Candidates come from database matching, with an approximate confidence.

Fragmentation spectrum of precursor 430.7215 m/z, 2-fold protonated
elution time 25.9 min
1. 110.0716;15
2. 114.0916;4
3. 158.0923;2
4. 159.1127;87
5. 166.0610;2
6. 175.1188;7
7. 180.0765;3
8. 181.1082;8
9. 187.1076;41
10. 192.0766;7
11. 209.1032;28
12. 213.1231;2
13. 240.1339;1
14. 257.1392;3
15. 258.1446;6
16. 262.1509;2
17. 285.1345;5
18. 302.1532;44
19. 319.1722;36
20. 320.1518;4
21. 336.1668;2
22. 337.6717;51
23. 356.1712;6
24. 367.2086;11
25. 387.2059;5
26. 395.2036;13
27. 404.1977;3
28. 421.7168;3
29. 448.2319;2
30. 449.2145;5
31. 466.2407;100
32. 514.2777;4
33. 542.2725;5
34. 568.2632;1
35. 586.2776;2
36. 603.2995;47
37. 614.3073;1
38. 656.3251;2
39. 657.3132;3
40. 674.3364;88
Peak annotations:
y1 175.1188
y2 262.1509
y3 319.1722
y4 466.2407
y5 603.2995
y5(2+) 302.1532
y6 674.3364
y6(2+) 337.6717
y7(2+) 387.2059
b2 187.1076
b3 258.1446
b4 395.2036
b5 542.2725
y1-NH3 158.0923
y4-H2O 448.2319
y4-NH3 449.2145
y5-NH3 586.2776
y6-H2O 656.3251
y6-NH3 657.3132
b3-H2O 240.1339
a2 159.1127
a4 367.2086
a5 514.2777
precursor-H2O(2+) 421.7168
int. AH-CO 181.1082
int. AH 209.1032
int. HF-CO 257.1392
int. HF 285.1345
int. AHF 356.1712
immonium H 110.0716
Proposed peptide: SVAHFGSR (high, 99%)
PTMs: none
Molecular formula: C37H57N13O11
Calculated monoisotopic mass: 859.4300 Da
Precursor mass error: -1.9 ppm
Bonds covered: 7 of 7
Protein: LLGL scribble cell polarity complex component 2 (LLGL2, Q6P1M3)
Location: 847-854
Taxon: Homo sapiens
Neutral mass: 859.428 Da
Residues the ladder does not order: none

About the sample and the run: The specimen is from Homo sapiens. For these spectra the fragmentation method was HCD.